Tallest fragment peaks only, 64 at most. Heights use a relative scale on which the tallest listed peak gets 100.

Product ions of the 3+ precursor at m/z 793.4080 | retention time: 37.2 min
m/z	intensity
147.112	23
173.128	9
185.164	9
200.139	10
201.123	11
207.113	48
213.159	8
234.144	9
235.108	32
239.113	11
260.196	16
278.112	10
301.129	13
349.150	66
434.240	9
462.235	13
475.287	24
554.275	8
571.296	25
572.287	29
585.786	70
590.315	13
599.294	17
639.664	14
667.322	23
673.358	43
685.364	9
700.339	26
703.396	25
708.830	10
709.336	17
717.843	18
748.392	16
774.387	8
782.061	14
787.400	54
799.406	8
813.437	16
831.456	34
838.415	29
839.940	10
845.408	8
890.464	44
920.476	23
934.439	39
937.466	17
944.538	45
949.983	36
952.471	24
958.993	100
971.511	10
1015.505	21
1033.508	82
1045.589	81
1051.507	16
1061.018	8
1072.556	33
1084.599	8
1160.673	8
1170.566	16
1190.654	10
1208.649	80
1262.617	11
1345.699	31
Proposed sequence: AYNIHTYAVHYTLQLDNTIK
Chance of being right: 0.99
Modifications: none
Elemental formula: C109H164N28O32
Calculated monoisotopic mass: 2377.2066 Da
Mass error: -1.9 ppm
Explained intensity: 84%
Backbone bonds with an ion: 16 of 19
Precursor neutral mass: 2377.202 Da
Stretches of unproven order: A1-Y2, Y7-A8, N17-T18
Assignments:
  147.112 y(1)
  207.113 a(2)
  235.108 b(2)
  239.113 HT internal
  260.196 y(2)
  278.112 YN internal
  301.129 HY internal
  349.150 b(3)
  434.240 a(4)
  462.235 b(4)
  475.287 y(4)
  571.296 a(5)
  585.786 b(10)^2
  590.315 y(5)
  599.294 b(5)
  667.322 b(11)^2
  673.358 y(11)^2
  700.339 b(6)
  703.396 y(6)
  708.830 b(12)-H2O^2
  709.336 b(12)-H2O^2 M+1
  717.843 b(12)^2
  774.387 b(13)^2
  787.400 parent-H2O^3
  813.437 y(7)-H2O
  831.456 y(7)
  838.415 b(14)^2
  839.940 y(14)^2
  890.464 y(15)^2
  934.439 b(8)
  944.538 y(8)
  949.983 y(16)-H2O^2
  952.471 b(16)^2
  958.993 y(16)^2
  1015.505 b(9)-H2O
  1033.508 b(9)
  1045.589 y(9)
  1051.507 b(18)-NH3^2
  1072.556 y(18)^2
  1170.566 b(10)
  1208.649 y(10)
  1345.699 y(11)

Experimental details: Taxonomy: Arabidopsis thaliana. Experimental condition: strain: PSB-D; material: cell suspension culture. Proteins were digested with trypsin. Spectra from Q Exactive.